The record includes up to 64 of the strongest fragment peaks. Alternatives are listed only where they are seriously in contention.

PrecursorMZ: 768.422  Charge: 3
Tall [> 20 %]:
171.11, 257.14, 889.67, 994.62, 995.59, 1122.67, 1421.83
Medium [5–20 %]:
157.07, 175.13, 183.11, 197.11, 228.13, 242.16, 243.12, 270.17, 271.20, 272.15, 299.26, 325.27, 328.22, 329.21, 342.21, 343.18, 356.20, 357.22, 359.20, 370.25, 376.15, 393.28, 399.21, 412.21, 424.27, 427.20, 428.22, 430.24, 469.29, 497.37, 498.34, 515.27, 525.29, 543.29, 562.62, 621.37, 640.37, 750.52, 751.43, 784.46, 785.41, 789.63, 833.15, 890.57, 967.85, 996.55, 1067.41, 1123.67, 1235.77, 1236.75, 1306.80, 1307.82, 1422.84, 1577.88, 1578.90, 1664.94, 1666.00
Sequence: GIAGAGVLSGVDALKPIYVEW[Dioxidation]R [90%]
PTMs: dioxidation on W21
Explained intensity: 62%
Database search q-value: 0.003
From protein: ADP/ATP translocase (Tb10.61.1810, Q388C4)
Protein positions: 283-304
Species: Trypanosoma brucei
Order not shown by the fragments: G1-I2, G10-V11, P16-I17, V19-E20
Explained peaks: 171.11 = b2, 175.13 = y1, 197.11 = y2^2, 242.16 = b3, 271.20 = a4, 299.26 = b4, 370.25 = b5, 376.15 = y2-NH3, 393.28 = y2, 427.20 = b6, 621.37 = y4, 784.46 = y5, 785.41 = y5 M+1, 789.63 = y13^2, 833.15 = y14^2 or b18-H2O^2, 889.67 = y15^2, 967.85 = y17^2, 994.62 = y7, 995.59 = y7 M+1, 1067.41 = y20^2, 1122.67 = y8, 1235.77 = y9, 1236.75 = y9 M+1, 1306.80 = y10, 1307.82 = y10 M+1, 1421.83 = y11, 1422.84 = y11 M+1, 1577.88 = y13, 1578.90 = y13 M+1, 1664.94 = y14, 1666.00 = y14 M+1

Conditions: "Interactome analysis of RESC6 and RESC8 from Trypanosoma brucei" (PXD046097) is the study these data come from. This one is from Trypanosoma brucei. Conditions of this sample: strain: procyclic form 29-13; material: mitochondrial extract; extract: streptavidin pulldown of biotinylated proteins; genotype: RESC6-TurboID, RESC14 RNAi. Enzyme used for proteolysis: trypsin. These are HCD spectra acquired on Orbitrap Fusion Lumos. Fragments were measured at unit resolution, so match them within 0.5 m/z.